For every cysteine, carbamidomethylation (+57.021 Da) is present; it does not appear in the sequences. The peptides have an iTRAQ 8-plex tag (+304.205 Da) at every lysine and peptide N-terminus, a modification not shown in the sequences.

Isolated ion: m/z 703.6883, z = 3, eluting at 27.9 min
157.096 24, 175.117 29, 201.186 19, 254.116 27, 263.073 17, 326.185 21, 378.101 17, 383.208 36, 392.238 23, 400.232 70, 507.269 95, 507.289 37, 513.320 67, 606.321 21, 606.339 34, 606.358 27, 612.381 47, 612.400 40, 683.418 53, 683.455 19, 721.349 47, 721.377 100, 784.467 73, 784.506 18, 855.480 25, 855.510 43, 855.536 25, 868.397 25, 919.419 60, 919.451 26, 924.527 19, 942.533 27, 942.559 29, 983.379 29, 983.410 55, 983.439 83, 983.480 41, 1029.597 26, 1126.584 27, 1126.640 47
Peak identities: {"175.117": "y1", "326.185": "y3-NH3", "383.208": "y4-NH3", "392.238": "b1", "400.232": "y4", "507.269": "b2", "513.320": "y5", "606.339": "b3", "612.381": "y6", "683.418": "y7", "721.377": "b4", "784.467": "y8", "855.510": "y9", "868.397": "b5", "924.527": "y10-H2O", "942.533": "y10", "983.439": "b6", "1126.640": "y12"}
Best candidate: SDVDM[+15.9949]DPSSATAVLGPAR - 99%
Modified residues: oxidation on M5
Elemental formula: C80[13C]7H145N24[15N]O33S
Precursor error: +3.2 ppm
Explained intensity: 58%
Backbone bonds with an ion: 14 of 17

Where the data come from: Sample origin: Felis catus. Digested with trypsin. The instrument in this experiment was TripleTOF 5600.